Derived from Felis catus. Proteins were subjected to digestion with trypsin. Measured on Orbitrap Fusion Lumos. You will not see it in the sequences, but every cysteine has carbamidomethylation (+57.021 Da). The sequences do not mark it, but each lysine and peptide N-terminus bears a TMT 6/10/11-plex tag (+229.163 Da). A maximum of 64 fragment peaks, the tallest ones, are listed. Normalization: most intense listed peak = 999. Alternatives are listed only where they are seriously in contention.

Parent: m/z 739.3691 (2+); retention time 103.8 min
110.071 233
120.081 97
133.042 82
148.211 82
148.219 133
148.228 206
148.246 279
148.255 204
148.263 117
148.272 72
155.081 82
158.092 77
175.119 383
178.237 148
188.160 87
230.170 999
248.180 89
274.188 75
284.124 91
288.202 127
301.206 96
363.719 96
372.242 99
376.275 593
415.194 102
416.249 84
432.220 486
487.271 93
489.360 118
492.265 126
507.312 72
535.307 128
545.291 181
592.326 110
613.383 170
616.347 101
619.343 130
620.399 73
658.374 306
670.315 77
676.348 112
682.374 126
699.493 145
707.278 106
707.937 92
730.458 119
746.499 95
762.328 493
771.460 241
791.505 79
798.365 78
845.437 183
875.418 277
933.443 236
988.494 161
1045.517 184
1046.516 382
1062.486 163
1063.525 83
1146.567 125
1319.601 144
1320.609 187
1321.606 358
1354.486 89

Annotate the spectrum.
immonium C(cam) 133.042 | y1-NH3 158.092 | y1 175.119 | intact tag 230.170 | y3-NH3 415.194 | b1 416.249 | y3 432.220 | b2 545.291 | b3 658.374 | y5 707.278 | b4 771.460 | y7 933.443 | b6 1046.516 | y8 1062.486

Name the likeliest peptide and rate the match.
WELICDQER
Assignment confidence: near certain

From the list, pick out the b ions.
b1, b2, b3, b4 and b6.

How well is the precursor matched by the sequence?
Against the calculated m/z of 739.3690, the error is +0.2 ppm.

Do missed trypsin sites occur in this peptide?
Zero missed sites.